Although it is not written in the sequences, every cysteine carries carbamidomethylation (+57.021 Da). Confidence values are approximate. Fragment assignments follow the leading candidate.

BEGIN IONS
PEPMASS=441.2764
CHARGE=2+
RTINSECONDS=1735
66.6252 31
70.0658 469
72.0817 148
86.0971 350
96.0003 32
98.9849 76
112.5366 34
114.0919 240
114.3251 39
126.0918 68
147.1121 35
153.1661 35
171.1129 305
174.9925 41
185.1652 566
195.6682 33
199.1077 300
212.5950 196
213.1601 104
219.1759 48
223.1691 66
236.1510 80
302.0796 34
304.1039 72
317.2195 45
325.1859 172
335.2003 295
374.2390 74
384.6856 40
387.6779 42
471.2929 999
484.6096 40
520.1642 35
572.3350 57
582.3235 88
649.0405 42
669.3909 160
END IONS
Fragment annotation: {"147.1121": "y1", "317.2195": "y2", "374.2390": "y3", "471.2929": "y4", "236.1510": "y4^2+", "572.3350": "y5", "669.3909": "y6", "335.2003": "y6^2+", "213.1601": "b2", "185.1652": "a2", "171.1129": "int PT-28", "199.1077": "int PT", "325.1859": "int PGK(ac)", "70.0658": "imm(P)", "72.0817": "imm(V)", "86.0971": "imm(L/I)", "126.0918": "imm(K(ac)-17)"}
Sequences that fit:
#1 LVPTPGK(ac)K | fairly high, 85%
#2 LVPTPGKK(ac) | very low, 15%
The doubt is over which residue is modified.
Mods: acetylation on K7
Explained intensity: 77%
Bond coverage: 6 of 7
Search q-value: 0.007
Protein: Nucleolin (Ncl, P09405)
Position in protein: 118-125
Species: Mus musculus
Order not shown by the fragments: L1-V2

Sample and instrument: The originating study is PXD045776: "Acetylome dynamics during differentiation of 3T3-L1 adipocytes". Origin (species): Mus musculus. Experimental condition: strain: 3T3-L1; material: differentiating adipocyte cells; extract: acetyl-lysine peptide immunoaffinity enrichment. Protease: trypsin. The instrument was Q Exactive HF.